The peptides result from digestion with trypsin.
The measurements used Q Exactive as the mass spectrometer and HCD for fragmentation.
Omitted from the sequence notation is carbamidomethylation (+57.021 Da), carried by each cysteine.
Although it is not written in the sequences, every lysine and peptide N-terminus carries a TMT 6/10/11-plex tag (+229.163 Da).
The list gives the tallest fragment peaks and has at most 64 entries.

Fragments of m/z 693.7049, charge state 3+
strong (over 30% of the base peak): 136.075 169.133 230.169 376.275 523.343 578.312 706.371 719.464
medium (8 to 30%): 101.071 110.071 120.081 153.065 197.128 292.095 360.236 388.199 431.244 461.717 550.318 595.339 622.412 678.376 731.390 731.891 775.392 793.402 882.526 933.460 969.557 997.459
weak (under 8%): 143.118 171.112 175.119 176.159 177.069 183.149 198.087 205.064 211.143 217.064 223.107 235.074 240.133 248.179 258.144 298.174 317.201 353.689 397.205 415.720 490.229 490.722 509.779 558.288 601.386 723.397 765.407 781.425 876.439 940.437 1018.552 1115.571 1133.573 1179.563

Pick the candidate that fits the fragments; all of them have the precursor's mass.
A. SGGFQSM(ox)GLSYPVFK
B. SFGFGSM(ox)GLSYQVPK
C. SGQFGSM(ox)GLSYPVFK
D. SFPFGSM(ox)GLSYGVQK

The answer is SGGFQSM(ox)GLSYPVFK, option A. b and y ion matches: 14 for A, 3 for B, 12 for C and 3 for D.

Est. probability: 99%
Matched peaks: 719.464 y4, 523.343 y2, 706.371 b5, 376.275 y1, 230.169 intact tag, 136.075 Y immonium, 578.312 b4, 169.133 PV-CO internal, 793.402 b6, 120.081 F immonium, 622.412 y3, 431.244 b3, 775.392 b6-H2O, 197.128 PV internal, 997.459 b8, 933.460 b8-CH4SO, 550.318 a4, 678.376 a5, 969.557 y6, 360.236 y4++, 101.071 Q immonium, 292.095 SM(ox)G internal, 882.526 y5, 235.074 SM(ox) internal, 940.437 b7, 876.439 b7-CH4SO, 205.064 M(ox)G internal, 143.118 GL-CO internal, 765.407 a6, 217.064 SM(ox)-H2O internal, 177.069 M(ox)G-CO internal, 1179.563 b10-H2O, 1133.573 b10-CH4SO, 171.112 GL internal, 258.144 GLS internal, 317.201 b1, 240.133 GLS-H2O internal